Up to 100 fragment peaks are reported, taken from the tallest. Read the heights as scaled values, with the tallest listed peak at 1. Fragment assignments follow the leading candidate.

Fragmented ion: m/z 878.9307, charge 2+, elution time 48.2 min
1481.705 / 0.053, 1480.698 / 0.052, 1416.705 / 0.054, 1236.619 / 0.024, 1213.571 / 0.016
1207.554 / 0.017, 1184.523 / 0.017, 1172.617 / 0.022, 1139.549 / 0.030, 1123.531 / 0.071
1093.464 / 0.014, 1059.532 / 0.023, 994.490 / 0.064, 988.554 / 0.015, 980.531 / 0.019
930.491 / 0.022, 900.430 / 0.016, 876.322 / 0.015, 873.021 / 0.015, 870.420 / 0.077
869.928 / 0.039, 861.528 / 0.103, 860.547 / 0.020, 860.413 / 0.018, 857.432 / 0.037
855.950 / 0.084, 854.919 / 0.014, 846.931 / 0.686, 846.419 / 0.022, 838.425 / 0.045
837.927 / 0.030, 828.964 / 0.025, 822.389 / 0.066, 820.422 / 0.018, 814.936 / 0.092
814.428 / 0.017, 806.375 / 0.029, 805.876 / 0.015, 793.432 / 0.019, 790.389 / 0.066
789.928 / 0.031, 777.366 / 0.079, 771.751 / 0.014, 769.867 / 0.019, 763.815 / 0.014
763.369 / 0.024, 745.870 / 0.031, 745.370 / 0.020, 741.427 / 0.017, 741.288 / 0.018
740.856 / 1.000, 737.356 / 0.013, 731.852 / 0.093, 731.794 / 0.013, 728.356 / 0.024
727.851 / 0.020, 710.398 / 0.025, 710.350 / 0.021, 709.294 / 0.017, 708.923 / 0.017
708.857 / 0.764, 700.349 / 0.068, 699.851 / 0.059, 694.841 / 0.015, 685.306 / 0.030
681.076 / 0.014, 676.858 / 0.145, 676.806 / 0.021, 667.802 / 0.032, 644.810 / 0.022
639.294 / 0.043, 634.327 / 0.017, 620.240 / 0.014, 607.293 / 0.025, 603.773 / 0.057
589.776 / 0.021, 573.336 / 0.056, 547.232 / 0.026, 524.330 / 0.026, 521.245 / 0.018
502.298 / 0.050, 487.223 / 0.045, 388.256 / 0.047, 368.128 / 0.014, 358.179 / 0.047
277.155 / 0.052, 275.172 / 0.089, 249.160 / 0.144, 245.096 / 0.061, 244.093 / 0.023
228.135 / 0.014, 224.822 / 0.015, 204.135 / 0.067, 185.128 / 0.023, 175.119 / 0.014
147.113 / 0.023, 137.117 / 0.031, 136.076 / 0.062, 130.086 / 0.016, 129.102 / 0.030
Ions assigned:
ion	m/z
y1 +K	147.113
y2 +G	204.135
y3 +A	275.172
y4 +L	388.256
y5 +N	502.298
y6 +A	573.336
y7 +H	710.398
y8 +M(ox)	857.432
y9 +H	994.490
y10 +E	1123.531
y11 +I	1236.619
y13 +PM(ox)	1480.698
y13 2+	740.856
y14 2+ +Y	822.389
b2 +LY	277.155
b4 +PM(ox)	521.245
b5 +I	634.327
b6 +E	763.369
b7 +H	900.430
b9 +M(ox)H	1184.523
b11 2+ +AN	685.306
b13 2+ +LA	777.366
b14 2+ +G	805.876
y1-H2O	129.102
y1-NH3	130.086
y8-CH4SO	793.432
y9-CH4SO	930.491
y10-CH4SO	1059.532
y11-CH4SO	1172.617
y13-CH4SO	1416.705
y13-CH4SO 2+	708.857
y13-H2O 2+	731.852
y14-CH4SO 2+	790.389
a2	249.160
p-CH4SO 2+	846.931
p-H2O 2+	869.928
p-NH3 2+	870.420
internal LA	185.128
internal NL	228.135
internal PM(ox)	245.096
internal PM(ox)I	358.179
internal PM(ox)IE	487.223
imm Y	136.076
b14 2+ isotope	806.375
y13 isotope	1481.705
Best hit: LYPM(ox)IEHM(ox)HANLAGK [0.99]
PTMs: oxidation on M4 and oxidation on M8 | Mass error: +1.8 ppm | Intensity explained: 73% | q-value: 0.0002 | Source protein: Polyadenylate-binding protein (pAbp, P21187) | Protein's organism: Drosophila melanogaster | Neutral mass: 1755.847 Da | Residues the ladder does not order: P3-M4

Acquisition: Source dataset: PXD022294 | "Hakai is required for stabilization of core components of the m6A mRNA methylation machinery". The sample was obtained from Drosophila melanogaster. For digestion, trypsin was used. Spectra from Q Exactive Plus, fragmentation method HCD.